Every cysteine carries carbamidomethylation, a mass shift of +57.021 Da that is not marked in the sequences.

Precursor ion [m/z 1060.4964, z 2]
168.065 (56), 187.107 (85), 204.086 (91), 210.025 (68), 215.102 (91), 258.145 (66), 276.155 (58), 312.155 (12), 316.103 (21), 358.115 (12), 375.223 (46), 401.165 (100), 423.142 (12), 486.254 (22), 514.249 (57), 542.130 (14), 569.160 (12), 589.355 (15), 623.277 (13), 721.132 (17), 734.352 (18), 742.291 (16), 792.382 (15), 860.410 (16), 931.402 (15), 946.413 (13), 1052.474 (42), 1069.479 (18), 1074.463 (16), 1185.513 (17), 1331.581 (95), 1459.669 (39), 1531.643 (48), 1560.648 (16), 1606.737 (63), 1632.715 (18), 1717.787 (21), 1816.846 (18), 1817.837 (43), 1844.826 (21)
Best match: DVADLFQSAVCSSETLVEK plus a sodium ion in place of a proton (+21.982 Da), site not determined
Match probability: 90%
Not ruled out: none
Observed mass: 2118.978 Da
Matched peaks: 401.165 (b4); 215.102 (b2); 187.107 (a2); 258.145 (a3); 1606.737 (y14); 276.155 (y2); 514.249 (b5); 1531.643 (b14); 375.223 (y3); 1459.669 (y13); 486.254 (a5); 1844.826 (b17); 1816.846 (y16-H2O); 860.410 (y15^2); 1074.463 (y9); 589.355 (y5)

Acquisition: Sample source (organism): Salmo salar. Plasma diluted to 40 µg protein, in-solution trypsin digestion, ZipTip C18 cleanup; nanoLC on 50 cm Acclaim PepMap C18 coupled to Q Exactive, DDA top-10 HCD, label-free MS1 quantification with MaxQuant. The sample: material: blood plasma. Digestion enzyme: trypsin. The spectra were recorded on Q Exactive.